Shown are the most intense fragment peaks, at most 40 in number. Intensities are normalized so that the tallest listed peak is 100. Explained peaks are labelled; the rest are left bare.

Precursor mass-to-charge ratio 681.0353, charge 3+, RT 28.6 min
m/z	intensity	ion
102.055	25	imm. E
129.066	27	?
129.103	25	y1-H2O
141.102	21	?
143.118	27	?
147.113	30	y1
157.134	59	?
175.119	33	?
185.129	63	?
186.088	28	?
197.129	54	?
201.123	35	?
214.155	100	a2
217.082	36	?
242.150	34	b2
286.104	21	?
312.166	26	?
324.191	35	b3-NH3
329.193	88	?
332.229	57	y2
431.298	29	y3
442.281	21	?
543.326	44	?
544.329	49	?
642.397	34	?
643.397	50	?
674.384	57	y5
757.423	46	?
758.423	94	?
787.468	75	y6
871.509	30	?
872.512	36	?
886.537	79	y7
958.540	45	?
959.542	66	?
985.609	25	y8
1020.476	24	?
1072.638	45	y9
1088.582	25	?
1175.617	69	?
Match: QIVANAGDEASVVLNEVK(cam)K 0.90
Mods: carbamidomethylation on K18; Molecular formula: C87H149N25O31; Monoisotopic mass: 2040.0851 Da; Precursor error: -0.5 ppm; Share of listed intensity explained: 35%; Bond coverage: 9 of 18; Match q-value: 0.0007; Source protein: Chaperonin GroEL (groEL, A0A177N0W5); Residues: 453-471; Precursor neutral mass: 2040.084 Da; Stretches of unproven order: Q1-I2, V3-A10, N15-E16

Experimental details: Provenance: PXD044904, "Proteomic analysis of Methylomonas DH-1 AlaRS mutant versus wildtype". Taxon: Methylomonas sp. The peptides come from proteins digested with trypsin. Acquisition: HCD on Q Exactive Plus.